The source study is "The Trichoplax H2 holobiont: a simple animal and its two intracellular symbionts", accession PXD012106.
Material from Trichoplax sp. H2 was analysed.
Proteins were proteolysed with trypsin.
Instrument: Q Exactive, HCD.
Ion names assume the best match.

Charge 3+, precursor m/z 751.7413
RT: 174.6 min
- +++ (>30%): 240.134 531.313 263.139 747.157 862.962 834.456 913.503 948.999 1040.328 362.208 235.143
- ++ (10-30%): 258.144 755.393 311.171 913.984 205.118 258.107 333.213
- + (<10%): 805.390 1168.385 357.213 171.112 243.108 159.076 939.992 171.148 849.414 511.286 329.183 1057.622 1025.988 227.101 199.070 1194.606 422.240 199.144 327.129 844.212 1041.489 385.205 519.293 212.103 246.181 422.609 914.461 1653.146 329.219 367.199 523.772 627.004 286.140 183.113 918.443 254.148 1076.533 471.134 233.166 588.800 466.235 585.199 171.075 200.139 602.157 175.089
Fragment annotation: y2 +VK (246.181), y3 +S (333.213), y5 +PT (531.313), y10 (1057.622), y16++ (834.456), y17++ +G (862.962), y19++ +AT (948.999), b2 +GT (159.076), b3 +V (258.144), b4 +V (357.213), y19-H2O++ (939.992), b3-H2O (240.134), b6-H2O (511.286), a4 (329.219), int. VA (171.112), int. VV-CO (171.148), int. VV (199.144), int. GPG (212.103), int. GDL (286.140), int. VATG (329.183), int. PTSV (385.205)
Plausible peptides:
1) GTVVATGPGNVNEKGDLIPTSVK 0.90
PTMs: none
Elemental formula: C97H165N27O34
Calculated mass: 2252.2012 Da
Precursor error: +0.4 ppm
Share of listed intensity explained: 45%
Cleavages seen: 9 of 22
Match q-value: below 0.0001